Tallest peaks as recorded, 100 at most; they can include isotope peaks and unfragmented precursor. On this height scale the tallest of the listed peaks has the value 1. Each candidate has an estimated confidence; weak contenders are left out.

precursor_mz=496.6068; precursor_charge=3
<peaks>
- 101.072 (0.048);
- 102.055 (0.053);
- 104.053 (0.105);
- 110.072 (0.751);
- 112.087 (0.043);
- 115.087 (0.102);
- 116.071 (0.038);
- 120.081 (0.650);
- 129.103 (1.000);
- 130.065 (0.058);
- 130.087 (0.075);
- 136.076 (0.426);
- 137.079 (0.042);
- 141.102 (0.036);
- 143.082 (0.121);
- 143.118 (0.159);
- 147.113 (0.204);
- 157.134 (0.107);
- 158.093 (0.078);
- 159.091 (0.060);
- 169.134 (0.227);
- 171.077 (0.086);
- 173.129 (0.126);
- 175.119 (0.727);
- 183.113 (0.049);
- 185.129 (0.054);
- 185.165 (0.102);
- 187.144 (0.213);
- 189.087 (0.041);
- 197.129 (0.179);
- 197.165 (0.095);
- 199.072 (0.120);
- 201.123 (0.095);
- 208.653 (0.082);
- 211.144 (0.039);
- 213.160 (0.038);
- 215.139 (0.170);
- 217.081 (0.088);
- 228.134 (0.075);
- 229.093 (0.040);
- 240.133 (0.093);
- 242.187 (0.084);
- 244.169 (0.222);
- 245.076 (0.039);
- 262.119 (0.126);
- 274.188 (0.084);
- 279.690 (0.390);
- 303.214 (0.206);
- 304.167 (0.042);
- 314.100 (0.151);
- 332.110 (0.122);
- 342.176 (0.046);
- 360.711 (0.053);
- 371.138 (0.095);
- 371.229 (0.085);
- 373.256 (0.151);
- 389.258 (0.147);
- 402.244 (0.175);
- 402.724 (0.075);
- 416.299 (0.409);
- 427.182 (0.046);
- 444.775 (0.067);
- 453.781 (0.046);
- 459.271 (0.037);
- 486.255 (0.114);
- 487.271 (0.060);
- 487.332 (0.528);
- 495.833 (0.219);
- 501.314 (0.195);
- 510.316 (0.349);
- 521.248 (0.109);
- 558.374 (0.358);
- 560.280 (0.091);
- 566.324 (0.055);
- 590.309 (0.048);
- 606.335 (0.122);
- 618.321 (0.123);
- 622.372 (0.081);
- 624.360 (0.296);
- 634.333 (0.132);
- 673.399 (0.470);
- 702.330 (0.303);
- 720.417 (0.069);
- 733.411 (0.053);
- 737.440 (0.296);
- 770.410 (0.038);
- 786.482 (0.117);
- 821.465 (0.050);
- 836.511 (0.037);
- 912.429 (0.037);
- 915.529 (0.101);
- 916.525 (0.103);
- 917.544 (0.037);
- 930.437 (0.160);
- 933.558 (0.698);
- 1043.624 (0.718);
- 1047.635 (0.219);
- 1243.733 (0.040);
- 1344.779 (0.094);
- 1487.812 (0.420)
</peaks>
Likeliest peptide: KVTPEMWEALKR
Match probability: 90%
From protein: Thioredoxin domain-containing protein (Tb05.6E7.250, Q57UB1); Neutral mass: 1486.799 Da
Labelled peaks:
175.119  y1
487.332  y4
1487.812  parent
416.299  y3
244.169  y4^2+
303.214  y2
104.053  immonium M
208.653  y3^2+
158.093  y1-17
159.091  immonium W
102.055  immonium E
112.087  immonium R-17
211.144  b2-17

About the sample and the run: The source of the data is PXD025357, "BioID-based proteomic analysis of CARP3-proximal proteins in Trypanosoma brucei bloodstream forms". Sample organism: Trypanosoma brucei. The sample: material: cells; time: bloodstream form. Proteins were cut into peptides with trypsin. The mass spectrometer used for acquisition was Q Exactive. Note that fragments of known charge are reported as if singly charged.